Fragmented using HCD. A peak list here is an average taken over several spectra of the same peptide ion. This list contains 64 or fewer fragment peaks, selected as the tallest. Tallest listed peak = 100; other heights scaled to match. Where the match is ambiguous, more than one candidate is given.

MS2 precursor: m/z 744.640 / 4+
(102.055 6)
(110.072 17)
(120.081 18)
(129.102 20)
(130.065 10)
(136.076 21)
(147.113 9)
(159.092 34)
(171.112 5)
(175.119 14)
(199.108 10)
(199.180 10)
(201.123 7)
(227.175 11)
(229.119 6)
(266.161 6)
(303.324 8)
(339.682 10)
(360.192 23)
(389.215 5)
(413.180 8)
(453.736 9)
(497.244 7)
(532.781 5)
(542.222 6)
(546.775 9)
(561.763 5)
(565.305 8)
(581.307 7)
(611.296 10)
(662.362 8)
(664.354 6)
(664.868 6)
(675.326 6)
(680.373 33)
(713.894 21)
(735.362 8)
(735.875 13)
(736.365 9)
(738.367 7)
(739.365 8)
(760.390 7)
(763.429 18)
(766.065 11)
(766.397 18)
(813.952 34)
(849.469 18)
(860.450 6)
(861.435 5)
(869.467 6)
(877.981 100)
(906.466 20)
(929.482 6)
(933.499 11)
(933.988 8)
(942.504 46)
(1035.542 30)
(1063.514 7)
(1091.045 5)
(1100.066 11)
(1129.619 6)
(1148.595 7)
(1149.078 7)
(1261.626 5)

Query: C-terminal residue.
Residue: arginine (R).

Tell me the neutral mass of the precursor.
Using (m/z − 1.00728) × 4, the mass is 2974.531 Da.

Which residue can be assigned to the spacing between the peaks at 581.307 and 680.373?
gap=99.066; residue=valine (V); residue mass=99.068

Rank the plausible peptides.
  HKTVDVPEWEGATVVLREPSAEAWLR (near certain, 99%)

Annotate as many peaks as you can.
102.055 Imm-E, 110.072 Imm-H, 159.092 Imm-W, 175.119 y(1), 201.123 int(TV), 266.161 b(2), 389.215 b(7)++, 413.180 int(PEW), 453.736 b(8)++, 542.222 int(PEWE), 546.775 b(9)++, 581.307 b(5), 611.296 b(10)++, 662.362 b(6)-H2O, 664.354 y(11)++, 675.326 b(12)++, 680.373 b(6), 713.894 y(12)++, 760.390 b(7)-NH3, 763.429 y(13)++, 766.065 y(20)+++, 766.397 y(20)+++ isotope, 813.952 y(14)++, 849.469 y(15)++, 869.467 y(16)-NH3++, 877.981 y(16)++, 906.466 b(8), 929.482 y(8), 933.499 y(17)-H2O++, 933.988 y(17)-NH3++, 942.504 y(17)++, 1035.542 y(18)++, 1091.045 y(19)-H2O++, 1100.066 y(19)++, 1148.595 y(20)++, 1149.078 y(20)++ isotope

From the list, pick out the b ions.
b2, b5, b6, b7, b8, b9, b10 and b12.

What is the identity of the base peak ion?
Ion y(16)++ is the peak at m/z 877.981: the last 16 residues (GATVVLREPSAEAWLR), charge 2+.